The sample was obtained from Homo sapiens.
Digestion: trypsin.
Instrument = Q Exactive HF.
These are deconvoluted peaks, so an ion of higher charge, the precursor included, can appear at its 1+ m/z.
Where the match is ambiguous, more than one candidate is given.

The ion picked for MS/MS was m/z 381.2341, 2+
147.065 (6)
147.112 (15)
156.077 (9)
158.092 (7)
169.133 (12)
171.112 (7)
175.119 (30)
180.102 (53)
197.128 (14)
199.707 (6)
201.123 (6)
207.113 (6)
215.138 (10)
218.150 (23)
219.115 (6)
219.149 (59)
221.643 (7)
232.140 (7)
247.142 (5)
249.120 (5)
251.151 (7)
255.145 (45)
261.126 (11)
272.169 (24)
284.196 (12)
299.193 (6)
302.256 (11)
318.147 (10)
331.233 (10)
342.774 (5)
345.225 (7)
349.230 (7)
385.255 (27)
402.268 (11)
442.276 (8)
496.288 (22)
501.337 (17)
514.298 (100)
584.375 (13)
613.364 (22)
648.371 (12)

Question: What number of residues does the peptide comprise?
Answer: It has 7 residues.

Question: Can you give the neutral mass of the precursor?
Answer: 760.454 Da, which is the difference m/z − 1.00728 multiplied by 2.

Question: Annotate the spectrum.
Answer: 147.11 = y1, 197.13 = b2-CH4SO, 201.12 = y2-NH3, 218.15 = y2, 261.13 = b2, 331.23 = y3, 349.23 = prec-CH4SO^2, 402.27 = y4, 501.34 = y5, 584.38 = y6-CH4SO, 648.37 = y6

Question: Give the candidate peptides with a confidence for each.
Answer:
1) LM(ox)VALAK (very strong, 99%)

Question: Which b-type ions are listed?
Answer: b2.